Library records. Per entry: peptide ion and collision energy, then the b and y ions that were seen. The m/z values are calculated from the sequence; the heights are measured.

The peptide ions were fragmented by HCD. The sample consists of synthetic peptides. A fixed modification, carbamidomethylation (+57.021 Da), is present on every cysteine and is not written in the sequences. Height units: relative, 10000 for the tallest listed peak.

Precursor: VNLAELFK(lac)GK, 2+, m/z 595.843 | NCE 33
147.113:1311 y1
204.134:1605 y2
214.119:10000 b2
327.203:2468 b3
404.250:3867 y3
551.319:4265 y4
664.403:2964 y5
793.445:4829 y6
864.483:7368 y7
977.567:3787 y8
1091.609:1313 y9

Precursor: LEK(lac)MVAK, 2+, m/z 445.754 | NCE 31
147.113:3645 y1
218.150:3574 y2
243.134:3433 b2
317.218:2236 y3
324.691:398 y5++
337.183:47 b5++
389.212:369 y6++
443.250:1865 b3
448.259:2236 y4
574.291:607 b4
648.375:10000 y5
673.359:234 b5
744.396:103 b6
777.417:8647 y6

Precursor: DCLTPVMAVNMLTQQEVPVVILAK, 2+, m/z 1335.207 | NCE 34
147.113:2502 y1
218.150:2861 y2
276.065:9214 b2
331.234:3474 y3
444.318:5405 y4
543.386:1995 y5
739.508:10000 y7
838.576:2377 y8

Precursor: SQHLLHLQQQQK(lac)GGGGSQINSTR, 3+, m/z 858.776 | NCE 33
353.157:1167 b3
466.241:1428 b4
477.242:1714 y4
579.325:1395 b5
590.326:1113 y5
607.325:1101 b10++
716.384:1781 b6
805.416:1123 y7
829.468:1144 b7
976.481:3262 y10
1033.502:10000 y11
1085.585:1329 b9
1213.644:1356 b10
1233.618:2598 y12

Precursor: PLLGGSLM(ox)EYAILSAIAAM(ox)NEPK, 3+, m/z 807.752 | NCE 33
147.113:1036 y1
211.144:1293 b2
244.129:372 y4++
244.166:2871 y2
324.228:534 b3
373.208:156 y3
381.250:139 b4
388.684:147 y7++
438.271:187 b5
487.251:952 y4
525.303:336 b6
634.286:1170 y5
638.387:852 b7
705.324:4407 y6
776.361:5552 y7
785.423:1221 b8
889.445:4097 y8
914.465:5366 b9
960.482:2162 y9
1047.514:4399 y10
1049.513:886 y20++
1077.529:2964 b10
1148.566:10000 b11
1160.598:2010 y11
1162.597:323 y22++
1261.650:3557 b12
1273.682:407 y12

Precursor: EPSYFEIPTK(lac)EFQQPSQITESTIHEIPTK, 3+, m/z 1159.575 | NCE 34
147.113:4495 y1
345.213:10000 y3
458.297:2372 y4
624.266:2192 b5
724.399:3887 y6
866.393:3518 b7
1025.563:3074 y9
1255.653:3389 y11
1680.880:2462 y15

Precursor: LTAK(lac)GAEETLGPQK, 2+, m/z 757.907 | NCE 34
147.113:1140 y1
215.139:1514 b2
275.171:308 y2
372.224:2156 y3
429.246:4402 y4
486.292:309 b4
515.264:308 y10++
542.330:1370 y5
615.322:729 y11++
643.377:1244 y6
743.393:193 b7
772.420:1202 y7
901.463:1715 y8
972.500:1361 y9
973.484:634 b9
1029.521:10000 y10
1229.637:1696 y11
1300.674:1923 y12
1401.722:283 y13

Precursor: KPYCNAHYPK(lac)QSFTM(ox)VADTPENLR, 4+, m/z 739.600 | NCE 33
175.119:2072 y1
226.155:597 b2
288.203:401 y2
314.674:1990 y5++
402.246:1225 y3
531.289:809 y4
628.341:8755 y5
729.389:5923 y6
844.416:10000 y7
915.453:6274 y8
961.470:409 y16++
1014.521:2502 y9
1161.557:508 y10
1331.620:482 b10

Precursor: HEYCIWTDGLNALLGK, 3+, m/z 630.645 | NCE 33
147.113:1411 y1
204.134:4663 y2
267.109:4055 b2
317.218:3828 y3
430.172:2318 b3
430.302:1829 y4
445.187:1572 b6++
501.340:1090 y5
590.203:8188 b4
615.382:3640 y6
703.287:10000 b5
728.466:695 y7
730.817:914 b12++
785.488:4109 y8
889.366:1617 b6
900.515:4883 y9
1001.563:5547 y10
1162.462:1389 b9
1187.642:1053 y11

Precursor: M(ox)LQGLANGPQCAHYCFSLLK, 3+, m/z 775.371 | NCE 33
147.113:10000 y1
187.144:726 y3++
260.197:5264 y2
261.127:4722 b2
373.281:1266 y3
389.185:5229 b3
446.207:1696 b4
460.313:1760 y4
847.893:5967 y14++
1694.778:703 y14

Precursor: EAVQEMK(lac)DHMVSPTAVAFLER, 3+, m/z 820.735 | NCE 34
175.119:8081 y1
201.087:7314 b2
300.155:1527 b3
417.246:1083 y3
564.314:2311 y4
635.351:4587 y5
734.420:3406 y6
805.457:2976 y7
906.504:3271 y8
952.474:1166 y16++
1003.557:9580 y9
1016.995:1205 y17++
1090.589:10000 y10
1130.559:1456 y19++
1189.658:5620 y11
1320.698:3120 y12
1457.757:989 y13
1572.784:1390 y14

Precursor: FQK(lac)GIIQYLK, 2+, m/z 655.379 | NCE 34
147.113:3835 y1
260.197:2615 y2
276.134:5010 b2
423.260:4036 y3
476.250:2717 b3
517.816:614 y8++
533.272:885 b4
551.319:3479 y4
664.403:4053 y5
759.440:674 b6
777.487:849 y6
834.508:9502 y7
1034.625:10000 y8

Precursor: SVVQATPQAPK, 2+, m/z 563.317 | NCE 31
147.113:3909 y1
187.108:3765 b2
244.166:10000 y2
270.661:149 y5++
286.176:600 b3
315.203:432 y3
321.184:137 y6++
414.235:280 b4
470.267:114 y9++
485.272:37 b5
540.314:2084 y5
641.362:1436 y6
712.399:2708 y7
840.457:1775 y8
939.526:784 y9

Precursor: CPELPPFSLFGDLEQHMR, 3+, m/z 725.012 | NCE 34
175.119:3833 y1
258.091:2554 b2
306.159:1321 y2
387.133:9263 b3
407.205:1107 y6++
443.218:1538 y3
464.719:834 y7++
493.230:952 y8++
500.217:3965 b4
566.764:775 y9++
571.277:2134 y4
597.270:2391 b5
666.822:583 y11++
700.320:2588 y5
788.882:1415 y13++
813.404:3972 y6
837.409:10000 y14++
841.391:1199 b7
928.423:5518 b8
928.431:5518 y7
985.452:9907 y8
1041.507:697 b9
1132.520:7017 y9
1245.597:1565 b11
1245.604:1565 y10
1332.636:2145 y11
1479.705:859 y12
1576.758:1127 y13